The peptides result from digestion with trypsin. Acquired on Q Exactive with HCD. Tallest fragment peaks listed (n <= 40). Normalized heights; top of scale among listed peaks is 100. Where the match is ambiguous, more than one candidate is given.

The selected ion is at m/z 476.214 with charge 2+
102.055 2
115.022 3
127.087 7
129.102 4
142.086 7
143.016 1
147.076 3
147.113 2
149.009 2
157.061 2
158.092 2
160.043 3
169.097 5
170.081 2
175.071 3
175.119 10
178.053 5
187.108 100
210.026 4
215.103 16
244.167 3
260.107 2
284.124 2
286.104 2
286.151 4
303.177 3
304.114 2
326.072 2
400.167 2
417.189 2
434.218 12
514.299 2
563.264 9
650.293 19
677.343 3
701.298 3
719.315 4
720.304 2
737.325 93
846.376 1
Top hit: DVSSEMQR
Estimated probability: 99%
Mods: none
Molecular formula: C36H62N12O16S
Calculated mass: 950.4127 Da
Residues the ladder does not order: D1-V2
Peak identities: y1 at 175.119, y2 at 303.177, y3 at 434.218, y4 at 563.264, y5 at 650.293, y6 at 737.325, b2 at 215.103, y1-NH3 at 158.092, y2-NH3 at 286.151, y3-NH3 at 417.189, y6-H2O at 719.315, y6-NH3 at 720.304, b3-H2O at 284.124, a2 at 187.108, SS-CO internal at 147.076, SS-H2O internal at 157.061, SS internal at 175.071, MQ internal at 260.107, SSE-H2O internal at 286.104, SSE internal at 304.114, immonium E at 102.055